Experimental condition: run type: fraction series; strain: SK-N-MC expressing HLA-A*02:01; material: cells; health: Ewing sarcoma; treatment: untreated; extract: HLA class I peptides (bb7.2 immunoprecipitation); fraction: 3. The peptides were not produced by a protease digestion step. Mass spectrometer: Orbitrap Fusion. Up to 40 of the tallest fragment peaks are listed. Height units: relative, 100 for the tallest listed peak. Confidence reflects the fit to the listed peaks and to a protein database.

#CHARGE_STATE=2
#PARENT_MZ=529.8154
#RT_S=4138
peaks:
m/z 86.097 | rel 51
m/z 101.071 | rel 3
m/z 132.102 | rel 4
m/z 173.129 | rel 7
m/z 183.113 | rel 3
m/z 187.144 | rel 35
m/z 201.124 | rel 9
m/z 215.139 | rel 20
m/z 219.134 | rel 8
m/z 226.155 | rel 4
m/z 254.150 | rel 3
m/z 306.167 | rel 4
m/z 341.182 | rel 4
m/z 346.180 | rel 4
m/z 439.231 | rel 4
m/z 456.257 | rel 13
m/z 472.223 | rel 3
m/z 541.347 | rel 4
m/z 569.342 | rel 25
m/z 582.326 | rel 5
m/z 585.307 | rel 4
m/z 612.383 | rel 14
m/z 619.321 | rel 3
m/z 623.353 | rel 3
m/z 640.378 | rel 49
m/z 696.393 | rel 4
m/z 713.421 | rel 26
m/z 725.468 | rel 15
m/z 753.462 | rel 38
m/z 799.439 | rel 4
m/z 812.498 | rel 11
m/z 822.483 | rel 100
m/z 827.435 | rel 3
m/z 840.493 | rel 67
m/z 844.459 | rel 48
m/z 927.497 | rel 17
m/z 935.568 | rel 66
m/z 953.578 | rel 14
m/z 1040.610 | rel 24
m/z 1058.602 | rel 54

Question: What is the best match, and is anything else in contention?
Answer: RVAELALSLS
P(correct): 0.99

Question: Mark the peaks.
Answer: [(86.097, "immonium L/I"), (201.124, "y2-18"), (219.134, "y2"), (306.167, "y3"), (439.231, "b4-17"), (456.257, "b4"), (541.347, "a5"), (569.342, "b5"), (612.383, "a6"), (623.353, "b6-17"), (640.378, "b6"), (725.468, "a7"), (753.462, "b7"), (812.498, "a8"), (822.483, "b8-18"), (840.493, "b8"), (935.568, "b9-18"), (953.578, "b9")]
Probably co-isolated: TIMPKDIQL/2 at m/z 529.80, with y1 132.102, b2 215.139, b3 346.180, y6 713.421, b7 799.439, y7 844.459, b8 927.497